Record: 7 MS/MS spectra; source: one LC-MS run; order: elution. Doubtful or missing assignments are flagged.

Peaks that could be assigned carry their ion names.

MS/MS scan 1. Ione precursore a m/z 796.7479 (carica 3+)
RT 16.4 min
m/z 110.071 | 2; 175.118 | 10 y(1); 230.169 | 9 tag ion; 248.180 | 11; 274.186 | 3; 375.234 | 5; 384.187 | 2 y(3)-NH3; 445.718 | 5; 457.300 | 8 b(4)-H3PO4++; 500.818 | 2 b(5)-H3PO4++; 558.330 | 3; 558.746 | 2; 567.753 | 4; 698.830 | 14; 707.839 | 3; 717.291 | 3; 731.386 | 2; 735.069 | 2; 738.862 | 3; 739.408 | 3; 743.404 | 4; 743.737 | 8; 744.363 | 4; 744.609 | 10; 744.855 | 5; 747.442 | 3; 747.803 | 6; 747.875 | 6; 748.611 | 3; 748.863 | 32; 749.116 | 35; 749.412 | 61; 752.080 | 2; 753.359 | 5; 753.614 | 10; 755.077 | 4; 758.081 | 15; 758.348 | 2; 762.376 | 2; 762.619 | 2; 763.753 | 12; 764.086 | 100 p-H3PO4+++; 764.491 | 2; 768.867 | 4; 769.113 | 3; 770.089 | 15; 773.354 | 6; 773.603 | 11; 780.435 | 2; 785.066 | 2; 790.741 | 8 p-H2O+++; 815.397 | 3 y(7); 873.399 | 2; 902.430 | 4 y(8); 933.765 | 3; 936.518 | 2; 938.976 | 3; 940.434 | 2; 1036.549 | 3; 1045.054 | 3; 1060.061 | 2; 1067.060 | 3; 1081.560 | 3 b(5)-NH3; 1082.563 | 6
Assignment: [TMT6plex]-RK[TMT6plex]TS[Phospho]STSSISQQASPER
Est. probability: 0.65
Also possible: [TMT6plex]-RK[TMT6plex]T[Phospho]SSTSSISQQASPER 0.15; [TMT6plex]-RK[TMT6plex]TSS[Phospho]TSSISQQASPER 0.05; other 0.15
These differ only in where the modification sits.
Source protein: Phosphatidylinositol 4-kinase alpha (pi4kaa, A0A8M3AWF4)
Location: 233-249

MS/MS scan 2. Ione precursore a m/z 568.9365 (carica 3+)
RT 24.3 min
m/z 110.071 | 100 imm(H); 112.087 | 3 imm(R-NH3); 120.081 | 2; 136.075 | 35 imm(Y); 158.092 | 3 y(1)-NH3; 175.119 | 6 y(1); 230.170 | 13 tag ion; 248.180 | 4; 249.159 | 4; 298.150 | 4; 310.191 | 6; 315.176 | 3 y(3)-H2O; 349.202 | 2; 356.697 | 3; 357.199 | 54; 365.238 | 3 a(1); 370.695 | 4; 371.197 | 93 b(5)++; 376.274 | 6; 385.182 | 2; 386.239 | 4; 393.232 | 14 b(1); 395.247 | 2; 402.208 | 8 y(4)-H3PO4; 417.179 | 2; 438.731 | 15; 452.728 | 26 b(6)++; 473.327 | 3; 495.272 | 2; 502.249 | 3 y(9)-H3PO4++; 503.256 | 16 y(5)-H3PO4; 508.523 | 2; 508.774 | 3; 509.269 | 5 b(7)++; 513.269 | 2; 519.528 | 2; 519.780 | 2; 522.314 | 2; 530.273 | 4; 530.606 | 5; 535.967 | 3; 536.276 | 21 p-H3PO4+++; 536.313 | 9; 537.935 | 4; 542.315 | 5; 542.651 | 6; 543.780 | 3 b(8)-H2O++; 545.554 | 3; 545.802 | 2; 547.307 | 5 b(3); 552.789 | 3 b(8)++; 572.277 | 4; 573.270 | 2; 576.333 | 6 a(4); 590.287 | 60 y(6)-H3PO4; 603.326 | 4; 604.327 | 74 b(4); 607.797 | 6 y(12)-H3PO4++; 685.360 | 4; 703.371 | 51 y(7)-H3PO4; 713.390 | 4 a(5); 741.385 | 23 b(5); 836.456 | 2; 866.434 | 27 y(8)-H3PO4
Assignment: [TMT6plex]-YPGGHYLSTS[Phospho]ASR
Est. probability: 0.65
Also possible: [TMT6plex]-YPGGHYLSTSAS[Phospho]R 0.30
These differ only in where the modification sits.
Source protein: G-protein coupled receptor-associated protein LMBRD2a isoform X1 (lmbrd2a, A0A8M3B9B9)
Location: 684-696

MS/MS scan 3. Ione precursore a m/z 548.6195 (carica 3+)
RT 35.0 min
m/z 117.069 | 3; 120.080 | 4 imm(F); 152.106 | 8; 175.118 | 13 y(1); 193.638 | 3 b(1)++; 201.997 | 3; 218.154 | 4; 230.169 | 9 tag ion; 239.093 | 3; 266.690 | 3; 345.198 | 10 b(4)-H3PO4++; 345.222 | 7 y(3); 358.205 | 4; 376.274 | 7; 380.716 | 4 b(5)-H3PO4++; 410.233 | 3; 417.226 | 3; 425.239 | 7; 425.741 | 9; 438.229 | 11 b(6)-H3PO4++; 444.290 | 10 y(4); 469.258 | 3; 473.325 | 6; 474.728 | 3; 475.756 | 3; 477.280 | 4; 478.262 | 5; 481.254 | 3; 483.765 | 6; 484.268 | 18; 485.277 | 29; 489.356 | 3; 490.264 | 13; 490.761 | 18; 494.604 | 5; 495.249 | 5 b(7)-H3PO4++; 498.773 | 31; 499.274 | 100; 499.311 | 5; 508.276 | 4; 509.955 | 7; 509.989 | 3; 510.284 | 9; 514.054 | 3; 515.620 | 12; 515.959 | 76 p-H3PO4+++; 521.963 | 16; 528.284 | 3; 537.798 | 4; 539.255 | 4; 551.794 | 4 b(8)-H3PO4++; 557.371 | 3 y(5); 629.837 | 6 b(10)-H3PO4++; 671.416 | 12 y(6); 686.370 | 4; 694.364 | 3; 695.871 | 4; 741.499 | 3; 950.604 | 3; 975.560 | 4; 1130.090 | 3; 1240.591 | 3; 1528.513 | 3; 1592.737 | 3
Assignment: [TMT6plex]-RSFS[Phospho]ADNLVGIR
Est. probability: 0.75
Also possible: [TMT6plex]-RS[Phospho]FSADNLVGIR 0.20
These differ only in where the modification sits.
Source protein: Cyclin-Y-like protein 1 (ccnyl1, Q08CI4)
Location: 321-332

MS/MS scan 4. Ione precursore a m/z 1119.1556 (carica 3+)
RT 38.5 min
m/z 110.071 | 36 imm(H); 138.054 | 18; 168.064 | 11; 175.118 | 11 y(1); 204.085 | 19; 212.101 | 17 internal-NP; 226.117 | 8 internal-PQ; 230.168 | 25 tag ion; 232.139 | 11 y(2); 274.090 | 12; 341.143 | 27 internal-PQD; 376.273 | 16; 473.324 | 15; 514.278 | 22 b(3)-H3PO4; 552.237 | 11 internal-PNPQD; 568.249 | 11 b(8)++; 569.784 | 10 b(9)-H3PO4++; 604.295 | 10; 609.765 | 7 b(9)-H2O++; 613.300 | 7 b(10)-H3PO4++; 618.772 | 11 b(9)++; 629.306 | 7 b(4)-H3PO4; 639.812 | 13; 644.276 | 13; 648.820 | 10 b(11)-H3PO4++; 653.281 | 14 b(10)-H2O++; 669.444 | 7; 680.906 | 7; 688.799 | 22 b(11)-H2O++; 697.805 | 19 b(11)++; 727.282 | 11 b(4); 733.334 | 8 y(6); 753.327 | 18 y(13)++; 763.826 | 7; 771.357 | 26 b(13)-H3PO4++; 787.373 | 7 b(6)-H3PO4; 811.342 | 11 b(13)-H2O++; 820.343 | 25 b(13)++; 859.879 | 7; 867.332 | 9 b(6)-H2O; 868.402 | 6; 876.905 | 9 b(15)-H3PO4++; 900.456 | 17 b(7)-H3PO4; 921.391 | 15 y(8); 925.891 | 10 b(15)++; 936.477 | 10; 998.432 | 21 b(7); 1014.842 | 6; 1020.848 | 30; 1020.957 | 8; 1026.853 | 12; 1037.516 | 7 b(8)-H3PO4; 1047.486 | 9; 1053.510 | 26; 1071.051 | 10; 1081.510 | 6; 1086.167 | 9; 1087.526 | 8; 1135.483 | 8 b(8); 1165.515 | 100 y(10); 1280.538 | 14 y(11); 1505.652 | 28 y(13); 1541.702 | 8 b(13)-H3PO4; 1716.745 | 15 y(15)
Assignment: [TMT6plex]-TNS[Phospho]DSALHTSAMNPNPQDPFGMNQQMGR
Est. probability: 0.70
Also possible: [TMT6plex]-T[Phospho]NSDSALHTSAMNPNPQDPFGMNQQMGR 0.25
These differ only in where the modification sits.
Source protein: CREB-regulated transcription coactivator 3 isoform X1 (crtc3, A0AC58G0Z9)
Location: 167-194

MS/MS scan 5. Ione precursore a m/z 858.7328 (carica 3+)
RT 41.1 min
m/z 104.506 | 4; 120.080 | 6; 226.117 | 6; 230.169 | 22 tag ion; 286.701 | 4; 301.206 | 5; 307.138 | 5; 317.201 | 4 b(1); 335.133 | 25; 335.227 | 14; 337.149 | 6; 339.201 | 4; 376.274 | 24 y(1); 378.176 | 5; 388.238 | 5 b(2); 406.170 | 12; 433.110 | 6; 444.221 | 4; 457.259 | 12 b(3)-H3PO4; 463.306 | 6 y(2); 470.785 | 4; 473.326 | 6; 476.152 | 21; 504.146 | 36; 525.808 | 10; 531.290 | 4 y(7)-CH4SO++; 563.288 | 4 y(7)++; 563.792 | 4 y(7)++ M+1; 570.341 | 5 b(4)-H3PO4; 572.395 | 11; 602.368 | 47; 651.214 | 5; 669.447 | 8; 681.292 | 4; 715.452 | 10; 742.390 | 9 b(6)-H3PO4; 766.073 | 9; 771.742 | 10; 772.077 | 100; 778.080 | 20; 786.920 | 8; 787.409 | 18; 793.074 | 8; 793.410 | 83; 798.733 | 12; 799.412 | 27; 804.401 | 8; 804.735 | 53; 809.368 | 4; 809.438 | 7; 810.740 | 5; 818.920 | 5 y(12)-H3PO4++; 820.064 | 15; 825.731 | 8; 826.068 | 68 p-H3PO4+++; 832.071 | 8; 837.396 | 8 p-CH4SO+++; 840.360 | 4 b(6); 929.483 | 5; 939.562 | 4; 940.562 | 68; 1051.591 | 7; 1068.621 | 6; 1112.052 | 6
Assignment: [TMT6plex]-SAS[Phospho]LGDLLS[Phospho]ESTERM[Oxidation]ESK[TMT6plex]
Est. probability: 0.50
Also possible: [TMT6plex]-SAS[Phospho]LGDLLSES[Phospho]TERM[Oxidation]ESK[TMT6plex] 0.30; [TMT6plex]-SAS[Phospho]LGDLLSEST[Phospho]ERM[Oxidation]ESK[TMT6plex] 0.05
These differ only in where the modification sits.
Source protein: Pleckstrin homology domain-containing family O member 2 (plekho2, A0ACD6B5N8)
Location: 590-607

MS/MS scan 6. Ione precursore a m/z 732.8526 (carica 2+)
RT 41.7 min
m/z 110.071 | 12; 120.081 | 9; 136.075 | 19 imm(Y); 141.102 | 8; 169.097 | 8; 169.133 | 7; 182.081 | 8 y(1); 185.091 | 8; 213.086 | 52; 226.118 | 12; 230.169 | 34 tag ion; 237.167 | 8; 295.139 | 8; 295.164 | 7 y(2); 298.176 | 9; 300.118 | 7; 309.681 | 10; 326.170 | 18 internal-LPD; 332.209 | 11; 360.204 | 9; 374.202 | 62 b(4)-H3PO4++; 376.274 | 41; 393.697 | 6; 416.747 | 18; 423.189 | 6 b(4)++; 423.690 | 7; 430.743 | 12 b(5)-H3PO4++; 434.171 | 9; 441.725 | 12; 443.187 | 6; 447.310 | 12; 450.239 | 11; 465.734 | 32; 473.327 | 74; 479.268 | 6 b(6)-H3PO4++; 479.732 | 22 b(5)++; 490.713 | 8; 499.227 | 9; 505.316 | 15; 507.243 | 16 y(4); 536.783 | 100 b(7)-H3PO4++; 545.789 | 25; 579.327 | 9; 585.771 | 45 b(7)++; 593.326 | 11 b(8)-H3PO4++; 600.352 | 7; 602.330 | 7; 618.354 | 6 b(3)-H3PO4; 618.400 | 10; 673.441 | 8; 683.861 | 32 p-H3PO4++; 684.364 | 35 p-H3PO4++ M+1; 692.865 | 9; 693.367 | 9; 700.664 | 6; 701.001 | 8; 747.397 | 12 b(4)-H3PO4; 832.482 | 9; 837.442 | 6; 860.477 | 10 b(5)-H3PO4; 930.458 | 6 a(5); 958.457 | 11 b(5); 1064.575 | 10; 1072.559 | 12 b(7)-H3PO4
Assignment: [TMT6plex]-RYS[Phospho]ELPDIY
Est. probability: 0.99
Elemental formula: C61[13C]4H99N13[15N]O22P
Cleavages seen: 4 of 8
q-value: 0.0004
Source protein: Oxysterol-binding protein (osbpl2a, E7F4S3)
Location: 459-467
Residues whose order the peaks leave open: R1-E4, P6-D7

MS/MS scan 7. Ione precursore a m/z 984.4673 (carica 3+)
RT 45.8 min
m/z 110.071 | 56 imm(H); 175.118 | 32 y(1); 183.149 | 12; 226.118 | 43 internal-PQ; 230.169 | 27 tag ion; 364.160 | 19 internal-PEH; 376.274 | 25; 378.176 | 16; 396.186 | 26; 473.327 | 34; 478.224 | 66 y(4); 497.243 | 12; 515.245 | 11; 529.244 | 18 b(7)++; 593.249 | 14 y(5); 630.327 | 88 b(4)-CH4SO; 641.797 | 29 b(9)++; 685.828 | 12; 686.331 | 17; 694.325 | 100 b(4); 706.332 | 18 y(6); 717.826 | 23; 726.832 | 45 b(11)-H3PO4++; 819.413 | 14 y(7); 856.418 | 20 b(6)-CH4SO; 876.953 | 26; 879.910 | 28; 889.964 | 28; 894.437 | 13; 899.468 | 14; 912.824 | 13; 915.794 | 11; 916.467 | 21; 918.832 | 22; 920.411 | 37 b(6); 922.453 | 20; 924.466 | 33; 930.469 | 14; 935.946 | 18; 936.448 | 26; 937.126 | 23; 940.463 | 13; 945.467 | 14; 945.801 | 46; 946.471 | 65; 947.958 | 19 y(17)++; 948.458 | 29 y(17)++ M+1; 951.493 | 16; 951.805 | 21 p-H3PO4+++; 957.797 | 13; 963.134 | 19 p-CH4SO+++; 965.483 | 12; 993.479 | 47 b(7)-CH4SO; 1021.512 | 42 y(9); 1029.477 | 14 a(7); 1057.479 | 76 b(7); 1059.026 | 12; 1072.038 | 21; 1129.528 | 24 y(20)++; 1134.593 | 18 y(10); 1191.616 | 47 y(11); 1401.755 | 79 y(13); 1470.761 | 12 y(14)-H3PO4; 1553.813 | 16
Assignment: [TMT6plex]-TM[Oxidation]TDPEHPQTS[Phospho]PLGITTILDSSER
Est. probability: 0.95
Elemental formula: C118[13C]4H201N31[15N]O48PS
Cleavages seen: 13 of 23
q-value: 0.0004
Source protein: 3',5'-cyclic-AMP phosphodiesterase 4C isoform X1 (pde4cb, A0AC58GRN1)
Location: 677-700
Residues whose order the peaks leave open: T1-D4, P5-E6, P8-Q9, T10-S11, P12-L13, S21-E23

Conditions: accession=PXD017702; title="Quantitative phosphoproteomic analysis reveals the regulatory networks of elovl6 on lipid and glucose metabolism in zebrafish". The sample material stems from Danio rerio. Sample conditions: material: liver; extract: IMAC phosphopeptide enrichment; tmt mix: wild type and elovl6 knockout livers. Proteins were proteolysed with trypsin. Precursors were fragmented using HCD; instrument: Q Exactive Plus.